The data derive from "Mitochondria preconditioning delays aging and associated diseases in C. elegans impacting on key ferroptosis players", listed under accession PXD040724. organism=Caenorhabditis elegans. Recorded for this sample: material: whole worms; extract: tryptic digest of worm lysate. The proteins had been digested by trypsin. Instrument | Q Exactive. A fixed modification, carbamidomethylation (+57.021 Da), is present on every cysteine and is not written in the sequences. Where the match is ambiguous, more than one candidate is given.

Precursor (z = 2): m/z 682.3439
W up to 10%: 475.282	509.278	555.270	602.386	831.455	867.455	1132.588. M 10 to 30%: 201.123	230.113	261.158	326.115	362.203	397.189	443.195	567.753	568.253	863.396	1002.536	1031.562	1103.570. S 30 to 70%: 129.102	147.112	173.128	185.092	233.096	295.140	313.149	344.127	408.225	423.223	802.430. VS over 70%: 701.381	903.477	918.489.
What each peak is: 147.11 = y1 | 362.20 = y3 | 475.28 = y4 | 701.38 = y6 | 802.43 = y7 | 903.48 = y8 | 1002.54 = y9 | 129.10 = y1-H2O | 344.13 = b3-H2O | 443.20 = b4-H2O | 233.10 = a2
ID: EMTVTTPEINTK
Match probability: 0.99
Mods: none; Precursor error: +2.3 ppm; Bond coverage: 7 of 11; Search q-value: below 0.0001; Protein: Phenylalanine--tRNA ligase beta subunit (fars-3, Q19713); Protein positions: 308-319; Organism: Caenorhabditis elegans; Stretches of unproven order: E1-T3, P7-E8, N10-T11